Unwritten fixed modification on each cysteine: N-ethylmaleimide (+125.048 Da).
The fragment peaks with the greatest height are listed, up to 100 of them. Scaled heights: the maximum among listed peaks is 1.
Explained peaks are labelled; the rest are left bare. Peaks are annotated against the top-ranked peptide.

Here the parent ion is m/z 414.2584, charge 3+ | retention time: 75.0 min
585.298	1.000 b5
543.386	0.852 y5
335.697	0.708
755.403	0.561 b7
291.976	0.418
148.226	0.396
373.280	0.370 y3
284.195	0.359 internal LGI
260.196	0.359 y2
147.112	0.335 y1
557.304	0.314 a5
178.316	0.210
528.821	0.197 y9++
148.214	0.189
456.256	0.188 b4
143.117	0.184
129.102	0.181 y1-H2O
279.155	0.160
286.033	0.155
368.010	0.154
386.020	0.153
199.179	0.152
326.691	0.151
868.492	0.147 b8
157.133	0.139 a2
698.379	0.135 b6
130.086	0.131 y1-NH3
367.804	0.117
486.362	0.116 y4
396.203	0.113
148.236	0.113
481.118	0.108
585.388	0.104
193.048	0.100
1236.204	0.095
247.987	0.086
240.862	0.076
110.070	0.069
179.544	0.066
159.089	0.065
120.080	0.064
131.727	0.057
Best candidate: ALRDELGILLK
Reliability: 99%
Monoisotopic mass: 1239.7551 Da
Mass error: -1.4 ppm
Neutral mass: 1239.753 Da

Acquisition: Species in the dataset: Yarrowia lipolytica and Rhodotorula toruloides. Conditions of this sample: strain: IFO0880; material: cells; method: label-free data-dependent acquisition, Orbitrap Fusion Lumos. The enzyme used for digestion was trypsin. These are HCD spectra.